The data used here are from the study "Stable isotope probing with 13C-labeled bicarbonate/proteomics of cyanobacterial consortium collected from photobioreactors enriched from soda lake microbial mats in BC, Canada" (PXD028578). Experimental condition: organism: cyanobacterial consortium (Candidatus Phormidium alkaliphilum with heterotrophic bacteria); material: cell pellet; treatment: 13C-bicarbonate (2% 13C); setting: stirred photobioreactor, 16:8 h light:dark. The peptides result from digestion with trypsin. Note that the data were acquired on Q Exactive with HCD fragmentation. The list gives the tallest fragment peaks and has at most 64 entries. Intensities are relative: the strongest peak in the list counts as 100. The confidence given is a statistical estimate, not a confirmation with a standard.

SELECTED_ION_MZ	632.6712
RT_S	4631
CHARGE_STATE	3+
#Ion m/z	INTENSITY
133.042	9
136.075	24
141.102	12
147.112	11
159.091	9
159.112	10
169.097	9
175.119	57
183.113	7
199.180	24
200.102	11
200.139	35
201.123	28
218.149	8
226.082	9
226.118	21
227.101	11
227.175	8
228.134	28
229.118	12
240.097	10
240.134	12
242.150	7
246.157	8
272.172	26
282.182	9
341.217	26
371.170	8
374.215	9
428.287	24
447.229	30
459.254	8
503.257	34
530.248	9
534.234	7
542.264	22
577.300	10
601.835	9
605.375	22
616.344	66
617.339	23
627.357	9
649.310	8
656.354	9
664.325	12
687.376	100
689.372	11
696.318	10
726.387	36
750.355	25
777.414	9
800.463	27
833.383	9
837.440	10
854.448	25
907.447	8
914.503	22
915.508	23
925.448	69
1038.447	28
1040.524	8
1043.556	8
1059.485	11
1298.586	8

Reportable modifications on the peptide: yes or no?
None to report.

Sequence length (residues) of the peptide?
16 residues.

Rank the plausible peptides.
{"QREQLAQQNLALEQAR": "near certain, 99%"}

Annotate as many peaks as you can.
ion	m/z
y1	175.119
y2	246.157
y3	374.215
y4	503.257
y5	616.344
y6	687.376
y7	800.463
y8	914.503
b4	542.264
b6	726.387
b7	854.448
y10-NH3++	577.300
QQN internal	371.170
y8 isotope	915.508